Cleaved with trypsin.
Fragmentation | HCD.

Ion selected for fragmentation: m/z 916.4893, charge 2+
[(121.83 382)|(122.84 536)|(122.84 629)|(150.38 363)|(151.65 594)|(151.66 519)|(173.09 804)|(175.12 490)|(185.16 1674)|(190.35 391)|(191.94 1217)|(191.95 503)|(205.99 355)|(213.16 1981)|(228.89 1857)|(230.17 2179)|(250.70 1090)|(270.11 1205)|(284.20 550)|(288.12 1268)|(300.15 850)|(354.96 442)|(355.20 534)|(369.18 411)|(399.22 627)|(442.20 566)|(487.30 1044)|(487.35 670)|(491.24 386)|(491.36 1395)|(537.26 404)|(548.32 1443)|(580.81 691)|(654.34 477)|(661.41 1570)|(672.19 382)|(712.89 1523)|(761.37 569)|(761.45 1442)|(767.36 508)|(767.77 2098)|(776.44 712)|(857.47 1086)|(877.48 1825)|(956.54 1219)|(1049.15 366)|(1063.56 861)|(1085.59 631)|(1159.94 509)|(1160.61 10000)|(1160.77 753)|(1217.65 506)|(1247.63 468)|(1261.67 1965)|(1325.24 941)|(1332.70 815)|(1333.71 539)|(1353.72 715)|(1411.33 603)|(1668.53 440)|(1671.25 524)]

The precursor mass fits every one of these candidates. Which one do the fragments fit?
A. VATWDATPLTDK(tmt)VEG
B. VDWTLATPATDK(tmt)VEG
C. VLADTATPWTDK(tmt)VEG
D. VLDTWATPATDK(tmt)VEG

It's C: VLADTATPWTDK(tmt)VEG.

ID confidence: high
Fragment ions: 185.16 -> a2, 213.16 -> b2, 230.17 -> tag ion, 270.11 -> int. ADT-H2O, 284.20 -> b3, 288.12 -> int. ADT, 300.15 -> int. LAD, 399.22 -> b4, 580.81 -> y8(2+), 654.34 -> b7-H2O, 661.41 -> y4, 776.44 -> y5, 857.47 -> int. PWTDK(tmt), 877.48 -> y6, 956.54 -> int. PWTDK(tmt)V, 1063.56 -> y7, 1160.61 -> y8, 1261.67 -> y9, 1332.70 -> y10